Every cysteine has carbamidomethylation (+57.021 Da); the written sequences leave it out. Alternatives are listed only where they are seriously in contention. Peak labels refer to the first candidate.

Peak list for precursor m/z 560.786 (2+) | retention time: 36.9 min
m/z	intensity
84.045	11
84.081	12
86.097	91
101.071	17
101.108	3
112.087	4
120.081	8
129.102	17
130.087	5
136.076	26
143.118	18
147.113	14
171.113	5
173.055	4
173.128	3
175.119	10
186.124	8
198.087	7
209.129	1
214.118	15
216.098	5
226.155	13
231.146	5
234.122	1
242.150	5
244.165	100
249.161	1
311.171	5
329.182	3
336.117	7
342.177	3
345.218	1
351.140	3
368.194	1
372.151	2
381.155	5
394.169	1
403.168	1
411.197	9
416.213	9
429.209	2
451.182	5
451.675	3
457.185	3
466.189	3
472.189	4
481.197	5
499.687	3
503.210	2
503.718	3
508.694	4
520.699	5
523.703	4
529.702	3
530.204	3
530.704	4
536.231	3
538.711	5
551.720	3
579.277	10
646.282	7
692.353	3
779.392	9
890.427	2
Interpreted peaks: 84.05 imm Q-17, 84.08 imm K-17, 86.10 imm L/I, 101.07 imm Q, 101.11 imm K, 129.10 y1-18, 130.09 y1-17, 136.08 imm Y, 147.11 y1, 173.06 int(GD), 186.12 a2, 198.09 int(QS-18), 214.12 b2, 216.10 int(QS), 226.16 y2-18, 242.15 int(IQ), 244.17 y2, 311.17 int(IQS-18), 329.18 int(IQS), 336.12 int(YGD), 342.18 b3, 411.20 b4-18, 416.21 y4, 429.21 b4, 579.28 y5, 779.39 y7, 890.43 y8-17
Matches:
- [+43.0058]-GIQSLYGDPK: 0.99
Elemental formula: C49H77N13O17 | Share of listed intensity explained: 74% | Measured neutral mass: 1119.557 Da

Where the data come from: Source species: Homo sapiens. Sample conditions: material: lung tissue; clinical group: lung squamous cell carcinoma tumor; method: label-free LC-MS/MS, Q Exactive, basic reversed-phase fractionation; fraction: bRPLC fraction 10. Proteins were cut into peptides with trypsin. Fragmentation | HCD.